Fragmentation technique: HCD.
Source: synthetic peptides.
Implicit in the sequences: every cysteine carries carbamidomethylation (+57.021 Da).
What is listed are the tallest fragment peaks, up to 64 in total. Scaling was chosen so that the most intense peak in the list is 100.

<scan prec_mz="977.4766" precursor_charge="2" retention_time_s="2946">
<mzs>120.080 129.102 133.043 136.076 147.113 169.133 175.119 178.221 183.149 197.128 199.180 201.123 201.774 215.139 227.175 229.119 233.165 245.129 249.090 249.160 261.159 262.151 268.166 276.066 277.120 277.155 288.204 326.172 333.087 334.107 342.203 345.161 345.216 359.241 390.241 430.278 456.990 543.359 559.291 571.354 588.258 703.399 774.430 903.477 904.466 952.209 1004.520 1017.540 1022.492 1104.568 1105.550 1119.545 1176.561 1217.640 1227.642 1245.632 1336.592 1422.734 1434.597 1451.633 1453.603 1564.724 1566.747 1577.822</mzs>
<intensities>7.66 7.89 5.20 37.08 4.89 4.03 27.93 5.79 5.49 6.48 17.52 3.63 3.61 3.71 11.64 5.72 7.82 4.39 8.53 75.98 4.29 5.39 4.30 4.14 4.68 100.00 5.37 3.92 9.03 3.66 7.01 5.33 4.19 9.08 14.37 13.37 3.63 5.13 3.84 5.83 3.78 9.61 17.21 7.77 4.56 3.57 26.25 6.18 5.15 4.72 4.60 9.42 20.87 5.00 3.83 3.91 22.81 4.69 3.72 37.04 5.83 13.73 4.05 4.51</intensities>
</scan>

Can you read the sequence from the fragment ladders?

The precursor ion (m/z 977.4766, charge 2+) has a neutral mass of 1952.939 Da.

The y-ion series, read from the C-terminus, with a start of 19.018 (water plus a proton):
y1 175.119: +156.101 = R
y2 288.204: +113.085 = L/I
y3 359.241: +71.037 = A
y4 430.278: +71.037 = A
y5 543.359: +113.081 = L/I
y6 703.399: +160.040 = C(+57.02)
y7 774.430: +71.031 = A
y8 903.477: +129.047 = E
y9 1004.520: +101.043 = T
y10 1119.545: +115.025 = D
y11 1176.561: +57.016 = G
y12 1336.592: +160.031 = C(+57.02)
y13 1451.633: +115.041 = D
y14 1564.724: +113.091 = L/I
Between the last y ion and the whole peptide (MH+): 389.22 = a stretch that the mass alone does not identify

b ladder (N-terminus first), start = proton (1.007):
b2 277.155: +276.148 = a gap that could be L/I + Y
b3 390.241: +113.086 = L/I

Combined: [gap 276.148]LLDCGDTEACLAALR. These steps give only the mass of each gap. Leu and Ile weigh the same, so both are written L.

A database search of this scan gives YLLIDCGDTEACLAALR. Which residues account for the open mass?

The gap of 276.148 is YL, calculated 276.147.
Whole peptide: calculated 1952.934 Da, measured 1952.939.

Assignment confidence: near certain
Annotated peaks: 133.04: imm. C(cam), 136.08: imm. Y, 175.12: y_1, 199.18: internal LL-CO, 201.12: internal ID-CO, 227.18: internal LL, 229.12: internal ID, 249.16: a_2, 276.07: internal DC, 277.16: b_2, 288.20: y_2, 333.09: internal DCG, 342.20: internal LID, 345.16: internal ACL, 359.24: y_3, 390.24: b_3, 430.28: y_4, 543.36: y_5, 703.40: y_6, 774.43: y_7, 903.48: y_8, 1004.52: y_9, 1119.55: y_10, 1176.56: y_11, 1336.59: y_12, 1434.60: y_13-NH3, 1451.63: y_13, 1564.72: y_14